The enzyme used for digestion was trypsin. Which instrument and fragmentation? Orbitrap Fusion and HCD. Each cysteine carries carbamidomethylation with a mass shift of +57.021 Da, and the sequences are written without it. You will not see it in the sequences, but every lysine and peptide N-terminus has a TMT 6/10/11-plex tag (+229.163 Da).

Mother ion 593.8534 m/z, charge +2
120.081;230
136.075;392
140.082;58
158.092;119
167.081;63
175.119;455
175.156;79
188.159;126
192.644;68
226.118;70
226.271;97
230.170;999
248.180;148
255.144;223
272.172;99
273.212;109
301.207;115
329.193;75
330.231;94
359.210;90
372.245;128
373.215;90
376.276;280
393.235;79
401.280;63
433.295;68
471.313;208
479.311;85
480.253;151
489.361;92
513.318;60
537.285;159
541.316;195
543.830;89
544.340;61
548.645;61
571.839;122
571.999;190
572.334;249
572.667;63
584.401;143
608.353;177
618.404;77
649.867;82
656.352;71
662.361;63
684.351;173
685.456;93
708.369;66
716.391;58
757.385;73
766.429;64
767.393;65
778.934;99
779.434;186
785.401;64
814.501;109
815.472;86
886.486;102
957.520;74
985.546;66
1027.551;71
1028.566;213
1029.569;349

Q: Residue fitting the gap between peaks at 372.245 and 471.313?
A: Spacing 99.068 -> valine (V), residue mass 99.068.

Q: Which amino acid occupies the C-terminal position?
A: R (arginine).

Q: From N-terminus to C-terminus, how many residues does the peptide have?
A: The peptide is 9 residues long.

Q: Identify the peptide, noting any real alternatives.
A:
1. AAVLTETPR | 99%

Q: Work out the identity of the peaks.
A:
y1	175.119
y2	272.172
y3	373.215
y6	716.391
y7	815.472
y8	886.486
b1	301.207
b2	372.245
b3	471.313
b4	584.401
b5	685.456
b6	814.501
y1-NH3	158.092
y2-NH3	255.144
a1	273.212
cleaved tag	230.170